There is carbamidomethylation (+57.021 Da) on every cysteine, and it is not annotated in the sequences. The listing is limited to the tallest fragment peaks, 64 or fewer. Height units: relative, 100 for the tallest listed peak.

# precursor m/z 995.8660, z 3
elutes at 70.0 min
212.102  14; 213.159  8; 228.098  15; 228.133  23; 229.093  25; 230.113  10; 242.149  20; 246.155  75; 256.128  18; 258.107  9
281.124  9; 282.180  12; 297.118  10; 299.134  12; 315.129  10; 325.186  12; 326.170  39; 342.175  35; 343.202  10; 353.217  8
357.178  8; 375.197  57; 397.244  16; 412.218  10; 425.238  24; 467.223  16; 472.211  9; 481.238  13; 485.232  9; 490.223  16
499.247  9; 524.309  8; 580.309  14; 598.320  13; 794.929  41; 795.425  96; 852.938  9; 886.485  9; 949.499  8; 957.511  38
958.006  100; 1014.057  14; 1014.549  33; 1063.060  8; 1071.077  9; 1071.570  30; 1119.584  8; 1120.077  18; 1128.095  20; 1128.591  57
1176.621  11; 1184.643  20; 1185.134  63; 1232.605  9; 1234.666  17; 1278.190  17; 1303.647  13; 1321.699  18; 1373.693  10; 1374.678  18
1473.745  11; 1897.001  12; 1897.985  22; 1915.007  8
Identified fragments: 246.16 -> y2+ +AR, 375.20 -> y3+ +E, 795.43 -> y14++, 852.94 -> y15++ +D, 1915.01 -> y17+ +PL, 958.01 -> y17++, 1014.55 -> y18++ +L, 242.15 -> b3+ +LAG, 343.20 -> b4+ +T, 1071.57 -> b11+, 472.21 -> y4-NH3+, 1232.61 -> y10-NH3+, 1303.65 -> y11-NH3+, 1373.69 -> y12-H2O+, 1374.68 -> y12-NH3+, 1473.75 -> y13-NH3+, 1897.00 -> y17-H2O+, 1897.99 -> y17-NH3+, 949.50 -> y17-NH3++, 1063.06 -> y19-H2O++, 1120.08 -> y20-H2O++, 1176.62 -> y21-H2O++, 325.19 -> b4-H2O+, 412.22 -> b5-H2O+, 499.25 -> b6-H2O+, 598.32 -> b7-H2O+, 212.10 -> int AGT-H2O, 213.16 -> int VI, 228.13 -> int IN, 230.11 -> int AGT, 297.12 -> int NEA-H2O, 315.13 -> int NEA, 326.17 -> int DLP, 357.18 -> int NLE, 425.24 -> int PLDV, 524.31 -> int PLDVV
Peptide: LAGTSSVINDLPLDVVAATFNLERNEAR, probability 90%
Elemental formula: C129H213N37O44; Matched intensity: 58%; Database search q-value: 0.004; Order not fixed by the main ion series: L1-G3, S5-D10, P12-L13, V15-N25, A27-R28

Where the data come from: Peptides were generated by digestion with trypsin. The technique used to fragment the peptides was HCD.